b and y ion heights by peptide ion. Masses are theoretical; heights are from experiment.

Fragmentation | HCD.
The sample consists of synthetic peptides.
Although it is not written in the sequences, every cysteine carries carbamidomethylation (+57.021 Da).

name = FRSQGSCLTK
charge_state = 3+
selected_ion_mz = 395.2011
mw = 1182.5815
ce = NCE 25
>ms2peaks
147.113 <33> <y1+>
181.126 <3> <y3++>
196.108 <3> <b3++>
248.160 <54> <y2+>
260.137 <13> <b4++>
261.141 <17> <y4++>
288.648 <6> <b5++>
304.177 <27> <b2+>
304.657 <15> <y5++>
332.164 <20> <b6++>
333.168 <4> <y6++>
361.245 <61> <y3+>
391.209 <14> <b3+>
412.179 <8> <b7++>
518.764 <14> <y9++>
519.267 <28> <b4+>
521.275 <100> <y4+>
576.289 <24> <b5+>
608.307 <41> <y5+>
663.321 <15> <b6+>
665.329 <85> <y6+>
823.352 <8> <b7+>
936.436 <1> <b8+>

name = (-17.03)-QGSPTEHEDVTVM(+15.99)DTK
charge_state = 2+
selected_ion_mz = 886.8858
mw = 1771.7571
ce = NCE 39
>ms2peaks
147.113 <41> <y1+>
248.160 <100> <y2+>
256.093 <3> <b3+>
353.146 <6> <b4+>
363.187 <24> <y3+>
454.193 <19> <b5+>
510.223 <18> <y4+>
582.744 <3> <b11++>
583.236 <7> <b6+>
595.772 <3> <y10++>
609.291 <9> <y5+>
710.339 <6> <y6+>
720.295 <39> <b7+>
849.337 <27> <b8+>
924.434 <4> <y8+>
964.364 <69> <b9+>
1053.477 <3> <y9+>
1063.433 <32> <b10+>
1164.480 <12> <b11+>
1190.536 <2> <y10+>
1263.549 <2> <b12+>

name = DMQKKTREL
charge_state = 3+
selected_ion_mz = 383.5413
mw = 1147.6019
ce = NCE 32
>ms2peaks
132.102 <7> <y1+>
247.075 <3> <b2+>
387.745 <16> <y6++>
417.246 <19> <y3+>
451.775 <14> <y7++>
509.261 <4> <b8++>
517.295 <26> <y8++>
518.293 <100> <y4+>
646.388 <90> <y5+>
774.483 <31> <y6+>
902.542 <4> <y7+>

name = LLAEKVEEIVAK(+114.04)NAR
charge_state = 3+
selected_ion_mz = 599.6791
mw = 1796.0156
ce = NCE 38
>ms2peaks
175.119 <13> <y1+>
227.175 <21> <b2+>
246.156 <6> <y2+>
298.213 <5> <b3+>
301.672 <1> <y4++>
337.191 <8> <y5++>
360.199 <20> <y3+>
386.725 <3> <y6++>
427.255 <5> <b4+>
555.350 <4> <b5+>
602.337 <35> <y4+>
654.419 <6> <b6+>
673.374 <100> <y5+>
685.891 <6> <y11++>
750.412 <2> <y12++>
772.442 <68> <y6+>
783.461 <6> <b7+>
785.931 <6> <y13++>
842.473 <4> <y14++>
885.526 <20> <y7+>
912.504 <26> <b8+>
1014.569 <19> <y8+>
1025.588 <9> <b9+>
1143.612 <38> <y9+>
1242.680 <22> <y10+>